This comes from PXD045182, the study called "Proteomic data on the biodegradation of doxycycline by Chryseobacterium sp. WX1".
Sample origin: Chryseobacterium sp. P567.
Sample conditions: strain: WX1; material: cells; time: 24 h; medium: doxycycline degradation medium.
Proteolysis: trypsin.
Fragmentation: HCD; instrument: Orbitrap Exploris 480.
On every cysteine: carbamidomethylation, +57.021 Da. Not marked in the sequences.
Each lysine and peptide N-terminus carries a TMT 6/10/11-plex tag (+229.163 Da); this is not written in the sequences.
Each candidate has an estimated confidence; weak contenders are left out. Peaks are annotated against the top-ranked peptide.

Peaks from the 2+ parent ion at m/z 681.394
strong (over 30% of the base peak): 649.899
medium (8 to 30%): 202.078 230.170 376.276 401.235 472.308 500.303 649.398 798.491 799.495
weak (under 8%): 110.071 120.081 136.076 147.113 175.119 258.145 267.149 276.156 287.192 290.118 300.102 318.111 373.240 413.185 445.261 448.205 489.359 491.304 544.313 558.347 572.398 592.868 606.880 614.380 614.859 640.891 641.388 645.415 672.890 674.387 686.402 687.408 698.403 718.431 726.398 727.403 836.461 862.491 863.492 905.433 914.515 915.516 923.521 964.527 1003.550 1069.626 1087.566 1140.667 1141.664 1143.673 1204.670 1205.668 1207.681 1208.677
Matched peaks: y1 376.276 | y2 489.359 | y5 862.491 | b1 287.192 | b2 401.235 | b3 500.303 | b5 726.398 | y3-CH4SO 572.398 | y5-CH4SO 798.491 | a2 373.240 | a3 472.308 | a5 698.403 | precursor-CH4SO(2+) 649.398 | precursor-NH3(2+) 672.890 | intact tag 230.170
Likeliest peptide: GNVPEM(ox)LK [90%]
Modifications: oxidation on M6; Chemical formula: C54[13C]8H106N12[15N]2O17S; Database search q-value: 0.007